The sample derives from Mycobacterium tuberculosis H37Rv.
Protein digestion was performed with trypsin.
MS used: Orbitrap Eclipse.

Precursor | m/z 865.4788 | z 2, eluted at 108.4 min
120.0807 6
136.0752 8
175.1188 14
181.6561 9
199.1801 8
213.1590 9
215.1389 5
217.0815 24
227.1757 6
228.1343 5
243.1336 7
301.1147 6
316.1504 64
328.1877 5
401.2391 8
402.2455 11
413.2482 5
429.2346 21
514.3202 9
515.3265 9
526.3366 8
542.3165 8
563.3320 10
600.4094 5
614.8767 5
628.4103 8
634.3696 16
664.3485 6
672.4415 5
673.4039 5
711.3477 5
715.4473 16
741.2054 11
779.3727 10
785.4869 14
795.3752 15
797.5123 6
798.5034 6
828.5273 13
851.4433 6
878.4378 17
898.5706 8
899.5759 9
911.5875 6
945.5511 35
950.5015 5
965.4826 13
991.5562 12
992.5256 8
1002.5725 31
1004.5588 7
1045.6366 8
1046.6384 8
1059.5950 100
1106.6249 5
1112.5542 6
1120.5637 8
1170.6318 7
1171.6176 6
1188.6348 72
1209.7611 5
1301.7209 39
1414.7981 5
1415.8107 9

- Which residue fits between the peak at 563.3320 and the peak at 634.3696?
  The distance between the peaks is 71.0376, which fits the residue mass of alanine (A), 71.0371.

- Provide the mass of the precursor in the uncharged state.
  1728.943 Da; that is (m/z − 1.00728) times 2.

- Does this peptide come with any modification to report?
  No, there is none to report.

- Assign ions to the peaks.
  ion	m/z
y1	175.1188
y5	563.3320
y6	634.3696
y9	945.5511
y10	1002.5725
y11	1059.5950
y12	1188.6348
y13	1301.7209
y14	1414.7981
b2	217.0815
b3	316.1504
b4	429.2346
b5	542.3165
y12-H2O	1170.6318
y12-NH3	1171.6176
a4	401.2391
a5	514.3202
internal-LL-CO	199.1801
internal-VL	213.1590
internal-TL	215.1389
internal-LL	227.1757
internal-LE	243.1336
internal-DVL	328.1877
imm F	120.0807

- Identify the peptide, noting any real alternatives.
  1. TDVLLEGGPTLAGAFLR (confidence 0.99)

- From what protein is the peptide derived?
  Riboflavin biosynthesis protein RibD (ribD, P9WPH1), residues 267 to 283.

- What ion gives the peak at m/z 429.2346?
  The m/z 429.2346 peak is b4, meaning the first 4 residues (TDVL), charge 1+.

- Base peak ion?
  The ion y11 gives the peak at m/z 1059.5950; it corresponds to the last 11 residues (GGPTLAGAFLR), charge 1+.

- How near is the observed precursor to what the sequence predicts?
  The mass error is +1.2 ppm, as the calculated m/z is 865.4778.